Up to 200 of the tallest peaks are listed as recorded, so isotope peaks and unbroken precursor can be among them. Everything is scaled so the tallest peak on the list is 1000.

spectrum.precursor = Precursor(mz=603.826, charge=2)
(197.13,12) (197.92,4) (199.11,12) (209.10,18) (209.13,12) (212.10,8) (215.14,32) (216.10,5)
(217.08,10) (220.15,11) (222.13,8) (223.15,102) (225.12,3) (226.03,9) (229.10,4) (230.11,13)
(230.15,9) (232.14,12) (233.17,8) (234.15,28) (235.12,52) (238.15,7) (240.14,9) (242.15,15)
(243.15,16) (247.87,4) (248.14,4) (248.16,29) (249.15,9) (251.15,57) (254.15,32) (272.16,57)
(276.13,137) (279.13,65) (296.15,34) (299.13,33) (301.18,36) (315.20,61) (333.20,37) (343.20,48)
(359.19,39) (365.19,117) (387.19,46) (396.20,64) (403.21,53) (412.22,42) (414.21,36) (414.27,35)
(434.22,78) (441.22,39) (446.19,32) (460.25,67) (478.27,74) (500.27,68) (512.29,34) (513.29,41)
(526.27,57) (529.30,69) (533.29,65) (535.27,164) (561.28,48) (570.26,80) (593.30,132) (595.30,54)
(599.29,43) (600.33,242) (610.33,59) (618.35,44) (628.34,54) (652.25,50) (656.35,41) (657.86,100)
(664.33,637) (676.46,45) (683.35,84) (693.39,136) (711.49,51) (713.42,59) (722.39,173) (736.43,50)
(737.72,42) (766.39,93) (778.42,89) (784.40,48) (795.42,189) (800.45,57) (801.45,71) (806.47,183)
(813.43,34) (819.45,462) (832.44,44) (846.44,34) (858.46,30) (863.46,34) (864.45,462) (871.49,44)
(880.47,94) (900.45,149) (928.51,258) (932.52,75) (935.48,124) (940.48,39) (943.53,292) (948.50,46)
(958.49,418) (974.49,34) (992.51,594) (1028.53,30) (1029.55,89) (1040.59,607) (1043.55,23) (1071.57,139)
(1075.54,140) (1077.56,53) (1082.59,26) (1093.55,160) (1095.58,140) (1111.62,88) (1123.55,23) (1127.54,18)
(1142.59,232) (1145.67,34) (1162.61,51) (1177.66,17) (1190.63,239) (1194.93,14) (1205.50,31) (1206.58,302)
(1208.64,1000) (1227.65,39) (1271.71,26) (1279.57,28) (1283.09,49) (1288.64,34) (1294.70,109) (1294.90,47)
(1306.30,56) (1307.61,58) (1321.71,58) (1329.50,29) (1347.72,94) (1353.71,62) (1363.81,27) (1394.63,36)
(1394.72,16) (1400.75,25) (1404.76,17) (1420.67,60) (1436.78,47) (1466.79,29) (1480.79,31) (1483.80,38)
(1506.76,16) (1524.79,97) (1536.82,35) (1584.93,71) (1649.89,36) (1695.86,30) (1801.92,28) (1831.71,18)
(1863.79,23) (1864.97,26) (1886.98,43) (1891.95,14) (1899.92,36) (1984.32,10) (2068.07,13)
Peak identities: 197.13 is b2-H2O; 212.10 is internal TGA-H2O; 215.14 is b2; 230.11 is internal TGA; 254.15 is b3-H2O; 272.16 is b3; 301.18 is y3-CH4SO; 315.20 is a4; 343.20 is b4; 365.19 is y3; 387.19 is internal SLAD; 412.22 is b5-H2O; 414.27 is y4-CH4SO; 478.27 is y4; 529.30 is y5-CH4SO; 593.30 is y5; 600.33 is y6-CH4SO; 664.33 is y6; 713.42 is y7-CH4SO; 800.45 is y8-CH4SO; 846.44 is y8-H2O; 864.45 is y8; 871.49 is y9-CH4SO; 928.51 is y10-CH4SO; 935.48 is y9; 974.49 is y10-H2O; 992.51 is y10; 1029.55 is y11-CH4SO; 1075.54 is y11-H2O; 1093.55 is y11
Peptide: ITGASLADIM(ox)AK, 99%
Mods: oxidation on M10 | Formula: C51H91N13O18S | Calculated mass: 1205.6326 Da | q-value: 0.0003 | Source protein: Large ribosomal subunit protein eL24 (Rpl24, Q8BP67) | Location: 82-93 | Residues whose order the peaks leave open: S5-L6, M10-K12

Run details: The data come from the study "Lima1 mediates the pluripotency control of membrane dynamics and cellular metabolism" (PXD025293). Source organism: Mus musculus. Proteins were digested with trypsin. The spectra were recorded on timsTOF Pro. Fragment m/z values are singly charged equivalents where a charge could be assigned, and as recorded otherwise.